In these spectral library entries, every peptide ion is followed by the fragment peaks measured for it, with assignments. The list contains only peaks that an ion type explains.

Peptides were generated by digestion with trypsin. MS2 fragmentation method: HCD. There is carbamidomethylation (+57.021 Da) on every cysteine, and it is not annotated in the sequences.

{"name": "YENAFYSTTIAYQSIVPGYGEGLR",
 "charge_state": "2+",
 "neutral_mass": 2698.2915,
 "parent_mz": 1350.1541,
 "moz": [848.425,1509.769,947.492,1438.734,1147.609,1911.987,1275.669,1622.860,2075.063,478.195,1723.899,345.225,1824.954,407.156,531.292,831.403,175.119,293.112,625.257,333.157,597.271,788.334,1258.645,771.308,608.240,315.130,694.351,450.196,1243.560,496.219,1059.442,297.121,830.419,265.117,1492.754,930.474,1894.932,186.088],
 "rel_int": [100,37,27,19,17,13,12,11,9,9,9,8,8,7,6,6,5,5,4,4,4,3,3,3,3,3,3,2,2,1,1,1,1,1,1,1,1,1],
 "ion": ["y8","y14","y9","y13","y11","y18","y12","y15","y19","b4","y16","y3","y17","b3","y5","y8-NH3","y1","b2","b5","internal-NAF","a5","b6","y12-NH3","b6-NH3","b5-NH3","internal-ENA","y6","a4","b11-H2O","internal-NAFY","b9-H2O","internal-ENA-H2O","y8-H2O","a2","y14-NH3","y9-NH3","y18-NH3","internal-NA"]}
Probability: 99%

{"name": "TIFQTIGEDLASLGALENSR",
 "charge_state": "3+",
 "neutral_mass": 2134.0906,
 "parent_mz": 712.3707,
 "moz": [746.380,946.496,689.359,618.321,505.237,187.144,215.139,1005.492,859.464,1017.537,276.134,376.195,201.124,175.119,173.128,302.100,359.170,987.479,591.318,729.357,704.402,185.129,472.261,197.129,873.445,573.308,159.076,187.072],
 "rel_int": [100,26,23,22,22,19,14,13,12,10,9,9,8,8,7,6,5,5,5,4,3,2,2,2,2,2,2,2],
 "ion": ["y7","y9","y6","y5","y4","a2","b2","b9","y8","y10","internal-FQ","y3","internal-SL","y1","internal-SL-CO","internal-GED","y3-NH3","b9-H2O","b5","y7-NH3","b6","internal-LA","b4-H2O","b2-H2O","b8-NH3","b5-H2O","internal-AS","internal-GE"]}
Probability: 99%

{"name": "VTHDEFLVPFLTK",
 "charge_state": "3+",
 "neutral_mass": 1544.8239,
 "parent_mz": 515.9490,
 "moz": [605.365,729.320,245.128,842.403,303.186,582.252,361.244,248.160,217.133,358.212,508.313,701.325,459.260,704.432,453.209,814.408,253.093,147.113,711.311,824.391,483.183,354.140,382.135,587.356,529.205,230.150,239.114,338.181,554.257,233.165,261.161,320.171,215.139,564.241,392.143,343.233,364.124,344.198,941.478,245.076,362.206],
 "rel_int": [100,63,44,38,30,26,24,23,23,21,18,13,12,12,11,11,10,8,8,8,7,7,7,7,6,5,5,4,4,4,3,3,3,3,3,3,3,2,2,2,2],
 "ion": ["y5","b6","internal-PF","b7","y5 2+","b5","y3","y2","internal-PF-CO","internal-PFL","y4","a6","internal-PFLT","y6","b4","a7","internal-HD","y1","b6-H2O","b7-H2O","internal-THDE","internal-THD","internal-HDE","y5-H2O","internal-HDEF","y2-H2O","internal-TH","b3","a5","internal-FL-CO","internal-FL","b3-H2O","internal-LT","b5-H2O","internal-DEF","y3-H2O","internal-HDE-H2O","internal-VPF","b8","internal-DE","internal-FLT"]}
Probability: 99%

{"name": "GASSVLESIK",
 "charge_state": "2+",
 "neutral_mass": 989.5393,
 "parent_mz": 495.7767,
 "moz": [589.356,688.422,862.492,775.458,147.112,347.228,476.272,185.164,256.129,260.197,312.155,216.098,330.166,175.071,243.133,213.159,285.120,201.122,215.138,147.076,198.087,274.139,422.744,458.258,429.236,157.061],
 "rel_int": [100,54,49,45,42,39,36,20,18,16,15,14,12,12,11,8,7,7,7,7,7,7,7,6,6,4],
 "ion": ["y5","y6","y8","y7","y1","y3","y4","internal-VL-CO","internal-SSV-H2O","y2","internal-LES-H2O","b3","internal-LES","internal-SS","internal-LE","internal-VL","b4-H2O","internal-SI","internal-LE-CO","internal-SS-CO","b3-H2O","internal-SSV","y8-H2O 2+","y4-H2O","internal-SVLE","internal-SS-H2O"]}
Probability: 99%